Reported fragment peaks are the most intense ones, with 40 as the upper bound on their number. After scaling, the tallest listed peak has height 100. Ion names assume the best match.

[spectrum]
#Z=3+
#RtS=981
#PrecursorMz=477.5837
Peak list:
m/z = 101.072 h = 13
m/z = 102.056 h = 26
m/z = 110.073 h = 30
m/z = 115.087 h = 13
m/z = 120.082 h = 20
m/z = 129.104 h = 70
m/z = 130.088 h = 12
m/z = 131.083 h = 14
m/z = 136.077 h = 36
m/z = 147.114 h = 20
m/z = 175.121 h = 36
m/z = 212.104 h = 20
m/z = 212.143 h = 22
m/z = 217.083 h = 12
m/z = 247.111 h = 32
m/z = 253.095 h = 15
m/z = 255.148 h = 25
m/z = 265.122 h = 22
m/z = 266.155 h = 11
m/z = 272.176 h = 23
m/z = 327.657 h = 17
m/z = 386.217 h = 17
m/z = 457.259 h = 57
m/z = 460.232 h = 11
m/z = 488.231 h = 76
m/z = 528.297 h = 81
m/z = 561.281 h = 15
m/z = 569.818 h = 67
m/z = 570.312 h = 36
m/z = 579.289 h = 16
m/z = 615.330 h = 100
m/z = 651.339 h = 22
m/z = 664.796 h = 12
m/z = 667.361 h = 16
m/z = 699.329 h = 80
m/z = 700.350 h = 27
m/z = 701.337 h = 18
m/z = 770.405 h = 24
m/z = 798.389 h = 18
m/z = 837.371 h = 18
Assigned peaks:
- y_1 +R, 175.12
- y_2 +P, 272.18
- y_3 +N, 386.22
- y_4 +A, 457.26
- y_5 +A, 528.30
- y_6 +S, 615.33
- y_11(2+), 569.82
- y_2-17, 255.15
- b_4-18, 488.23
- b_6-18, 699.33
- a_1, 102.06
- a_2, 265.12
- int(PN), 212.10
- imm. Y, 136.08
Top candidate: EYGRPNVSAANPR
Conf.: secure
Runners-up: none found
PTMs: none | Error: +16.1 ppm | Share of listed intensity explained: 56% | Bonds covered: 7 of 12 | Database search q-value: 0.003 | From protein: Valine--tRNA ligase (VARS1, P26640) | Residues: 322-334 | Protein's organism: Homo sapiens | Termini: one end was not made by the enzyme | Order taken from the database: E1-Y2, G3-V7

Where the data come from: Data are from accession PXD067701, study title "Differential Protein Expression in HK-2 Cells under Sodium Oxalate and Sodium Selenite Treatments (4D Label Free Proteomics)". The sample under study is from Homo sapiens. The sample: strain: HK-2; material: cells; treatment: sodium oxalate. The proteins were cleaved with trypsin. The spectra come from Q Exactive, and fragmentation was by HCD.